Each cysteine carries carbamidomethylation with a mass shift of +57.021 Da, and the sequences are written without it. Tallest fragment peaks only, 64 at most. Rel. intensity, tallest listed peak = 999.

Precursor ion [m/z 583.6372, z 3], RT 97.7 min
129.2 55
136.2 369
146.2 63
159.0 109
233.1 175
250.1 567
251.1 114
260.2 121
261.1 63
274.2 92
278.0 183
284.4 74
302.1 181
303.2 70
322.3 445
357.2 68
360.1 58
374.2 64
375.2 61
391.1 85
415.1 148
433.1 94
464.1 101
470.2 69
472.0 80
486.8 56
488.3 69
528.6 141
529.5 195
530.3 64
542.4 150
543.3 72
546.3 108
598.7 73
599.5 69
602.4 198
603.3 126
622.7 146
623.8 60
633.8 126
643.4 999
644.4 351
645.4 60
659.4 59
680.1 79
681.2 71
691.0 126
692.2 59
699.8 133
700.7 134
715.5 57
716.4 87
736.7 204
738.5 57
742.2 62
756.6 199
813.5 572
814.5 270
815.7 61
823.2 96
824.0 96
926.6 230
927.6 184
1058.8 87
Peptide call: NYLDWMLGIPWGKR - 99%
PTMs: none
Theoretical neutral mass: 1747.8868 Da
Precursor mass error: +1.7 ppm
Matched intensity: 58%
Bond coverage: 10 of 13
Measured neutral mass: 1747.890 Da
Order not fixed by the main ion series: N1-Y2, G12-R14
Peak assignments: 360.1 [y3], 546.3 [y4], 643.4 [y5], 322.3 [y5++], 756.6 [y6], 813.5 [y7], 926.6 [y8], 464.1 [y8++], 529.5 [y9++], 622.7 [y10++], 680.1 [y11++], 736.7 [y12++], 391.1 [b3], 602.4 [b10++], 738.5 [y6-H2O], 260.2 [b2-H2O], 374.2 [b3-NH3], 250.1 [a2], 136.2 [immonium Y], 159.0 [immonium W], 644.4 [y5 13C], 814.5 [y7 13C]

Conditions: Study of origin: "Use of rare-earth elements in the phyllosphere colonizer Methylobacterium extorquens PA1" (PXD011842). The specimen is from Methylorubrum extorquens PA1. Experimental condition: strain: PA1; material: bacterial cells. Digestion was done with trypsin. The measurements used Orbitrap Fusion as the mass spectrometer and HCD for fragmentation. Expect fragment mass errors of up to 0.5 m/z.